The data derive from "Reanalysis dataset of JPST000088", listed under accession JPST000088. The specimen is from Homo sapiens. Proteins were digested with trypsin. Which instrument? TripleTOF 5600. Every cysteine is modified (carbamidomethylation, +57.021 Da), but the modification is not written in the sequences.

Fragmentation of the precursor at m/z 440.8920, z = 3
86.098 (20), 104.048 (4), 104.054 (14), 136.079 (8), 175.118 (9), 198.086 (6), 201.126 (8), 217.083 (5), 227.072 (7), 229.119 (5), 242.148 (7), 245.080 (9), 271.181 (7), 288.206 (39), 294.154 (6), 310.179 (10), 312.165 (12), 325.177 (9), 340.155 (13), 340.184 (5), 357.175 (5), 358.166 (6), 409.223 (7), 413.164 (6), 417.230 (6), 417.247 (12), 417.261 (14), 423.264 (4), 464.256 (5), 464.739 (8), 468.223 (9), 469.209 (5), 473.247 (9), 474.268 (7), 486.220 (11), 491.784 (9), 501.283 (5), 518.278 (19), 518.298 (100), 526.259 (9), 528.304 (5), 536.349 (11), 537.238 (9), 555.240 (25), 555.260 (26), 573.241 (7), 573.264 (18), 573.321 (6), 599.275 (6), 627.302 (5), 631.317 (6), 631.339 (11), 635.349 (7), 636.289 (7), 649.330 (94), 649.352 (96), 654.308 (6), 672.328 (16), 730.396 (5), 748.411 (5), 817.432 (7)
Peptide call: EDIQSVMTEIR (confident, 99%)
Mods: none; Matched intensity: 55%; Cleavages seen: 9 of 10; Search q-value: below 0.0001; Source protein: Coatomer subunit beta (COPB1, P53618); Protein's organism: Homo sapiens; Observed mass: 1319.654 Da; Order taken from the database: E1-D2
Labelled peaks: L/I immonium at 86.10 | M immonium at 104.05 | y1 at 175.12 | internal-DI-CO at 201.13 | a2 at 217.08 | b2-H2O at 227.07 | internal-DI at 229.12 | b2 at 245.08 | y2-NH3 at 271.18 | y2 at 288.21 | y5++ at 325.18 | b3-H2O at 340.16 | b3 at 358.17 | y7-H2O++ at 409.22 | y3 at 417.25 | y8-H2O++ at 473.25 | b4 at 486.22 | y4 at 518.30 | b5-H2O at 555.24 | b5 at 573.24 | y5-H2O at 631.32 | y5 at 649.33 | b6-H2O at 654.31 | b6 at 672.33 | y6-H2O at 730.40 | y6 at 748.41 | y7-H2O at 817.43